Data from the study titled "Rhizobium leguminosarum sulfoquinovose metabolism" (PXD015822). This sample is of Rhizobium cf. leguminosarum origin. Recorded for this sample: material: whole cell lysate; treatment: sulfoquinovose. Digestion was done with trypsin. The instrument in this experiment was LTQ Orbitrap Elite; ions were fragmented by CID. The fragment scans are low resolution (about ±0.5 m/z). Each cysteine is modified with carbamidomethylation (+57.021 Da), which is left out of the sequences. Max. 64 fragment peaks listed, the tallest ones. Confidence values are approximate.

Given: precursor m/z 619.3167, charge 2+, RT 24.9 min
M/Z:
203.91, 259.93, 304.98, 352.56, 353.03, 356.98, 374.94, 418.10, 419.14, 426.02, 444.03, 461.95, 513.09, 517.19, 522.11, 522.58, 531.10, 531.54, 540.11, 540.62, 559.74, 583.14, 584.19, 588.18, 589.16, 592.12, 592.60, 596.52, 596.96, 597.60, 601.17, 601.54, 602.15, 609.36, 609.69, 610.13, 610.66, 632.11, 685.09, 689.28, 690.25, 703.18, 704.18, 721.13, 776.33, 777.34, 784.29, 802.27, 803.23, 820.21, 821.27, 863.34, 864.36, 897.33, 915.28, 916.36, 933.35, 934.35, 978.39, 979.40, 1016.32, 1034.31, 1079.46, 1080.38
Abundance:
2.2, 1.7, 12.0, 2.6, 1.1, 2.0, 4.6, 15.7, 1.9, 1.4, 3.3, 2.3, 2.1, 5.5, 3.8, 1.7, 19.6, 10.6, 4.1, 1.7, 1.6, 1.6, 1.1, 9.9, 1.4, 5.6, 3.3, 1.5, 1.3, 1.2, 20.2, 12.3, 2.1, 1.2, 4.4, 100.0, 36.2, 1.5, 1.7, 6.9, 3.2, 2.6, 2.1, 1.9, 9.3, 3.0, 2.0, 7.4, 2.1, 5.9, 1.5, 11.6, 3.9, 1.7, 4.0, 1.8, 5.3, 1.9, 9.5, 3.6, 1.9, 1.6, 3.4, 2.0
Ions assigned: parent-18(2+) 610.13 | b6-18 531.10 | y4 418.10 | y3 304.98 | y9 863.34 | y6 588.18 | y10 978.39 | y8 776.33 | b9-18 802.27 | y7 689.28 | b9 820.21 | y5 517.19 | b10 933.35 | b4 374.94 | y11(2+) 540.11 | b10-18 915.28 | y9 iso1 864.36 | y10 iso1 979.40 | y11 1079.46 | b5-18 444.03 | y7 iso1 690.25 | y8 iso1 777.34 | b8-18 703.18 | b5 461.95 | y2 203.91 | b4-18 356.98 | y11 iso1 1080.38 | b10 iso1 934.35 | b8 721.13 | y4 iso1 419.14 | b10-18 iso1 916.36 | b9 iso1 821.27 | y6 iso1 589.16
Peptide: TGTDSSTAVITGK - confident
Modifications: none | Molecular formula: C50H88N14O22 | Monoisotopic mass: 1236.6198 Da | Precursor mass error: -0.7 ppm | Explained intensity: 67% | Cleavages seen: 10 of 12 | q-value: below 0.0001 | Observed mass: 1236.619 Da | Residues the ladder does not order: T1-G2, G12-K13